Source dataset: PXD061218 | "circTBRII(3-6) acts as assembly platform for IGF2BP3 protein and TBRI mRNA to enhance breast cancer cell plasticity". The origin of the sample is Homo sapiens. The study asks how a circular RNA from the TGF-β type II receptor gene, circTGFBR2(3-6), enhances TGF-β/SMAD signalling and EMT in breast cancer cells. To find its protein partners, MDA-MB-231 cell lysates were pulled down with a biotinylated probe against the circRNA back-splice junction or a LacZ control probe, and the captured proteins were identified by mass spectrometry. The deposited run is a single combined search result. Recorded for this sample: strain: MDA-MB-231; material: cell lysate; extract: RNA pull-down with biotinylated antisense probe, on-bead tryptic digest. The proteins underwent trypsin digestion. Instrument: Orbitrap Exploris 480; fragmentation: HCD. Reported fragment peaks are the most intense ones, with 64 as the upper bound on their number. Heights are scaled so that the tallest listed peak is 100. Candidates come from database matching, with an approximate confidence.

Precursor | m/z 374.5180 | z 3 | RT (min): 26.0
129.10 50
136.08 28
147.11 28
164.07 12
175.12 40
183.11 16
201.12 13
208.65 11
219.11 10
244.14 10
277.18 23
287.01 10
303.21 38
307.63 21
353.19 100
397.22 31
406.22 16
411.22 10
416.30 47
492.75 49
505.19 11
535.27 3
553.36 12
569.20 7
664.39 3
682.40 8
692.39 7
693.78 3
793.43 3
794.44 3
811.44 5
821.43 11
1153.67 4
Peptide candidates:
- M[Oxidation]YEEHLKR - 0.99
Modifications: oxidation on M1 | Molecular formula: C48H76N14O15S | Mass error: -1.2 ppm | Cleavages seen: 6 of 7 | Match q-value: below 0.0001 | Precursor neutral mass: 1120.532 Da
Annotated peaks: y1 (175.12), y2 (303.21), y3 (416.30), y3^2 (208.65), y4 (553.36), y4^2 (277.18), y5 (682.40), y6 (811.44), y6^2 (406.22), y5-18 (664.39), y6-18 (793.43), y6-18^2 (397.22), b4-64 (505.19), prec-64^3 (353.19), Y immonium (136.08)